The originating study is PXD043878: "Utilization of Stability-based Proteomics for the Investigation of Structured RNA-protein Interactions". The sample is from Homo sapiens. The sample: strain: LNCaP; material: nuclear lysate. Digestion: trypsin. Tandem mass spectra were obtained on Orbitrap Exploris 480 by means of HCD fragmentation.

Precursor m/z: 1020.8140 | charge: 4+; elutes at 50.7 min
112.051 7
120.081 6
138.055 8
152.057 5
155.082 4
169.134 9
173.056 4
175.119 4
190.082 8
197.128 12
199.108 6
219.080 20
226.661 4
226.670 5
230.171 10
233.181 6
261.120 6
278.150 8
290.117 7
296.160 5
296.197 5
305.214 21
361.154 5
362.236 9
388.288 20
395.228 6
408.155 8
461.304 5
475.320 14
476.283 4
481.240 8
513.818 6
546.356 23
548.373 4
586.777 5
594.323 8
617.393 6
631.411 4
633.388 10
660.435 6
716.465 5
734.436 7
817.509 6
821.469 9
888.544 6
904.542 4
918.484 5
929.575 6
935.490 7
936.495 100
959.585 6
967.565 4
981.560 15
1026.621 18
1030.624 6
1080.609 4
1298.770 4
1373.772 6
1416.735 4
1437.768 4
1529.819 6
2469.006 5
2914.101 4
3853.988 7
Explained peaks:
y2 +GN: 190.08
y3 +A: 261.12
y4 +M[Oxidation]: 408.16
y12: 1437.77
b1 +[TMTpro]-G: 362.24
b2 +I: 475.32
b3 +A: 546.36
b4 +S: 633.39
b5 +T: 734.44
b6 +S: 821.47
b7 +D: 936.50
b12: 1416.74
b13 +I: 1529.82
b14(2+) +K[TMTpro]: 981.56
b16(2+) +PT: 1080.61
y2-NH3: 173.06
y12-CH4SO: 1373.77
b7-H2O: 918.48
int PV-CO: 169.13
int PV: 197.13
int PT: 199.11
int AM[Oxidation]: 219.08
int PPT-H2O: 278.15
int AAM[Oxidation]: 290.12
int PPT: 296.16
int PVV: 296.20
int AAAM[Oxidation]: 361.15
int PTPV: 395.23
int PPTAN: 481.24
int PPTANI: 594.32
int PSK[TMTpro]: 617.39
int K[TMTpro]PT: 631.41
int NIK[TMTpro]: 660.44
int PSK[TMTpro]V: 716.47
int PSK[TMTpro]VT: 817.51
int PSK[TMTpro]VTA: 888.54
int PTANIK[TMTpro]: 929.58
tag ion: 305.21
Leading candidate: [TMTpro]-GIASTSDPPTANIK[TMTpro]PTPVVSTPSK[TMTpro]VTAAAM[Oxidation]AGN
Posterior probability: 0.90
Precursor error: -3.1 ppm; Intensity explained: 71%; Cleavages seen: 15 of 32; From protein: Nucleoprotein TPR (TPR, P12270); Protein positions: 1657-1689; Species: Homo sapiens; Precursor neutral mass: 4079.227 Da; Stretches of unproven order: P8-N12, P15-T16, P17-T21, P22-A29, G32-N33